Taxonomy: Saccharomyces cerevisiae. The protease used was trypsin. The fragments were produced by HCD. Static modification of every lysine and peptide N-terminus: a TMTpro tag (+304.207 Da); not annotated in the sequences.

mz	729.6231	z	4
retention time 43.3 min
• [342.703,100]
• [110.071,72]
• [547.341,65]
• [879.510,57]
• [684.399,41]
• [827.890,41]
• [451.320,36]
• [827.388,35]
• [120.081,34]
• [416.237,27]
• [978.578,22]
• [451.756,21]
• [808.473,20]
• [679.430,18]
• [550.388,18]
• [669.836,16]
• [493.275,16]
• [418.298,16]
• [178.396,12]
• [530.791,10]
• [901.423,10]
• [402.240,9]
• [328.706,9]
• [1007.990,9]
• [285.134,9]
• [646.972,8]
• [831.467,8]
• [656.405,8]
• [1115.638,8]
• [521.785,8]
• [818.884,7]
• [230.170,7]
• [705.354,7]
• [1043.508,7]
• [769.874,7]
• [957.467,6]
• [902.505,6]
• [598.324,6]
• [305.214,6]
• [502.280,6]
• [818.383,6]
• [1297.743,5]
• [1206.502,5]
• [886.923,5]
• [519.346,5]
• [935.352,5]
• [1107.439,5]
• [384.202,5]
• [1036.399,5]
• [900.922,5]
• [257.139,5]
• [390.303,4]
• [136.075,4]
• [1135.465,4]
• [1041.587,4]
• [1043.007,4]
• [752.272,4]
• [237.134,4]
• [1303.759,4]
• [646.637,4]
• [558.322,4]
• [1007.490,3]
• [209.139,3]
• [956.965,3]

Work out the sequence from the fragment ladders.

For the precursor at m/z 729.6231 in charge state 4+, the neutral mass is 2914.463 Da.

y series from the C-terminal end, starting value H2O + H+ (19.018):
y1 451.320: +432.302 = K(+304.21)
y2 550.388: +99.068 = V
y3 679.430: +129.042 = E
y4 808.473: +129.043 = E
y5 879.510: +71.037 = A
y6 978.578: +99.068 = V
y7 1115.638: +137.060 = H
Last y ion to MH+: 1799.83 = unidentified residues

b series from the N-terminal end, starting value H+ (1.007):
b1 418.298: +417.291 = L/I with the terminal +304.21
b2 547.341: +129.043 = E
b3 684.399: +137.058 = H
b4 831.467: +147.068 = F
b5 902.505: +71.038 = A

b 902.505 plus y 1115.638 differs from the neutral mass plus two protons by 898.33 = unidentified residues

From these steps alone: LEHFA(898.33 Da)HVAEEVK. I and L are not distinguished.

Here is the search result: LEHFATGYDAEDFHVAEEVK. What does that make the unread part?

898.33 = TGYDAEDF (calculated 898.334)
The whole peptide comes to 2914.463 Da, against 2914.463 measured.

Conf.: 0.99
Fragment assignments: 110.071 = imm H; 120.081 = imm F; 136.075 = imm Y; 209.139 = int HV-CO; 237.134 = int HV; 257.139 = int HF-CO; 285.134 = int HF; 305.214 = cleaved tag; 342.703 = b3^2+; 384.202 = int FHV; 390.303 = a1; 416.237 = b4^2+; 418.298 = b1; 451.320 = y1; 451.756 = b5^2+; 493.275 = b6-H2O^2+; 502.280 = b6^2+; 519.346 = a2; 521.785 = b7-H2O^2+; 530.791 = b7^2+; 547.341 = b2; 550.388 = y2; 558.322 = y7^2+; 646.637 = b14^3+; 656.405 = a3; 669.836 = b9^2+; 679.430 = y3; 684.399 = b3; 705.354 = b10^2+; 769.874 = b11^2+; 808.473 = y4; 818.383 = b12-H2O^2+; 818.884 = b12-H2O^2+ M+1; 827.388 = b12^2+; 827.890 = b12^2+ M+1; 831.467 = b4; 879.510 = y5; 900.922 = b13^2+; 901.423 = b13^2+ M+1; 902.505 = b5; 956.965 = y14^2+; 957.467 = y14^2+ M+1; 978.578 = y6; 1007.490 = y15^2+; 1043.007 = y16^2+; 1043.508 = y16^2+ M+1; 1115.638 = y7